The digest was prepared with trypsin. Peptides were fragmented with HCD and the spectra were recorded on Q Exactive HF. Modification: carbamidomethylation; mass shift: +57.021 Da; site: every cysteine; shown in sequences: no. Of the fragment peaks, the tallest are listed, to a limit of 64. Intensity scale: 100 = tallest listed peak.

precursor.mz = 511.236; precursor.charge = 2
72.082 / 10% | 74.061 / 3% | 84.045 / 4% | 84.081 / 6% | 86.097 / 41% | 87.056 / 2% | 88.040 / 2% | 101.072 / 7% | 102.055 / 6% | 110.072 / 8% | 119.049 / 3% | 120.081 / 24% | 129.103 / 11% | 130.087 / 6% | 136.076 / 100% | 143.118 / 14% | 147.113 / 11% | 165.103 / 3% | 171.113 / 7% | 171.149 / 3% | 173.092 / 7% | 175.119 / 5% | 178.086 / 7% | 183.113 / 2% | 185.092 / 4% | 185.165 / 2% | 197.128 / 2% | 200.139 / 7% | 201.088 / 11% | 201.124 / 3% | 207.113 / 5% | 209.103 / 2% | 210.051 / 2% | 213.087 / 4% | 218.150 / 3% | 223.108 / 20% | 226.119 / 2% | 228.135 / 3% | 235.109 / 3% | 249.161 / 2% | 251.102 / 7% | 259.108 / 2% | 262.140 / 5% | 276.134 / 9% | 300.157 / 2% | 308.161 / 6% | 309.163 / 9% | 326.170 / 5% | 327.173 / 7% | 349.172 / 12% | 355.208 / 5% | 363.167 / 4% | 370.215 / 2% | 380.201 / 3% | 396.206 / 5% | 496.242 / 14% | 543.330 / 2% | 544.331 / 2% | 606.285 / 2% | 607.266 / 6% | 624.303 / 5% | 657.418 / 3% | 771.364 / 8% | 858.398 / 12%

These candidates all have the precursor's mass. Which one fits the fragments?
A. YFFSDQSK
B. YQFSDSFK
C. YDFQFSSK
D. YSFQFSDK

Option D: YSFQFSDK.

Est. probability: 0.99
Fragment assignments: 84.05 imm. Q-NH3 | 84.08 imm. K-NH3 | 88.04 imm. D | 101.07 imm. Q | 120.08 imm. F | 129.10 y(1)-H2O | 130.09 y(1)-NH3 | 136.08 imm. Y | 147.11 y(1) | 207.11 int SF-CO | 223.11 a(2) | 235.11 int SF | 251.10 b(2) | 262.14 y(2) | 276.13 int FQ | 349.17 y(3) | 363.17 int SFQ | 496.24 y(4) | 606.29 y(5)-H2O | 607.27 y(5)-NH3 | 624.30 y(5) | 771.36 y(6) | 858.40 y(7)